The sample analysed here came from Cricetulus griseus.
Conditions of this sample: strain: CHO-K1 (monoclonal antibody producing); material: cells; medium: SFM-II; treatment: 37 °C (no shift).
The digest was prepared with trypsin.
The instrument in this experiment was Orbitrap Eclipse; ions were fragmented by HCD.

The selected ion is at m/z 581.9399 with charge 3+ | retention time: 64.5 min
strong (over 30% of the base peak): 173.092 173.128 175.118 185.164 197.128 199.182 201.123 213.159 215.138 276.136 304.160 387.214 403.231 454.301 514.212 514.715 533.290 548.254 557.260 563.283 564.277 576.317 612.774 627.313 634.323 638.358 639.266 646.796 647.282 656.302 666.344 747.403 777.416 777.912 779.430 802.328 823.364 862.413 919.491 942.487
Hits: {"NHVC[+57.0215]QYYIYDLQK": "90%"}
Modified residues: carbamidomethylation on C4
Molecular formula: C79H114N20O23S
Monoisotopic mass: 1742.8086 Da
Precursor mass error: -6.2 ppm
Explained intensity: 17%
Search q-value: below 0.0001
Protein match: Structural maintenance of chromosomes protein (Smc4, A0A8C2MZE3)
Residues: 318-330
Species: Cricetulus griseus
Explained peaks: 666.34 (y5), 639.27 (b5), 779.43 (y6), 802.33 (b6), 942.49 (y7)